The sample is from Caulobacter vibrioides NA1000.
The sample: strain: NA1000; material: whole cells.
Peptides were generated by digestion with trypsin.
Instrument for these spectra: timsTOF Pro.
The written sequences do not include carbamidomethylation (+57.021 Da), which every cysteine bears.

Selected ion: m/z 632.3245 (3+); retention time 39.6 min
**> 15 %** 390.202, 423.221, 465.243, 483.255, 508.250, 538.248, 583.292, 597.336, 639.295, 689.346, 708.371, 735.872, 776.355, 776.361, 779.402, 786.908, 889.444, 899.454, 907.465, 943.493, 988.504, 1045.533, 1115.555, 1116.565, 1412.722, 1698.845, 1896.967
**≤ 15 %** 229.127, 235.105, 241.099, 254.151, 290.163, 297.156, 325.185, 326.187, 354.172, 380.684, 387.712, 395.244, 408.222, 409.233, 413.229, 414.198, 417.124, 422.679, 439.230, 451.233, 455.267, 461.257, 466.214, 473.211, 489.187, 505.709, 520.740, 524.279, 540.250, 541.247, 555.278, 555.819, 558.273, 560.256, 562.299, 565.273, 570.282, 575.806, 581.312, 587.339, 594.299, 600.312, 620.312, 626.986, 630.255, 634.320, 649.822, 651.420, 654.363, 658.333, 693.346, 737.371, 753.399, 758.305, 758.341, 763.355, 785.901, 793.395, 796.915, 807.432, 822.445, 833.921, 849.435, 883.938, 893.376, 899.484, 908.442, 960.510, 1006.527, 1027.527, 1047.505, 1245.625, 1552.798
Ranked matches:
* PVGATGPQAAGVIHTDFEK (prob. 99%)
Modified residues: none
Elemental formula: C84H131N23O27
Mass error: -3.6 ppm
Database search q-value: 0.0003
Source protein: Ribosome-binding ATPase YchF (ychF, A0A0H3C709)
Protein positions: 299-317
Species: Caulobacter vibrioides
Observed mass: 1893.952 Da
Peptide ends: one end was not made by the enzyme
Order not fixed by the main ion series: T5-G6, F17-K19
Assignments:
423.22 y3
538.25 y4
639.30 y5
776.36 y6
889.44 y7
988.50 y8
1045.53 y9
1116.57 y10
594.30 y11²⁺
658.33 y12²⁺
1412.72 y13
785.90 y15²⁺
1698.85 y17
899.45 y18²⁺
254.15 b3
325.19 b4
483.26 b6
708.37 b8
779.40 b9
907.47 b11
1006.53 b12
758.34 y6-H2O
1027.53 y9-H2O
649.82 y12-NH3²⁺
1552.80 y15-H2O
408.22 b5-H2O
465.24 b6-H2O
562.30 b7-H2O
297.16 internal PQA
524.28 internal PQAAGV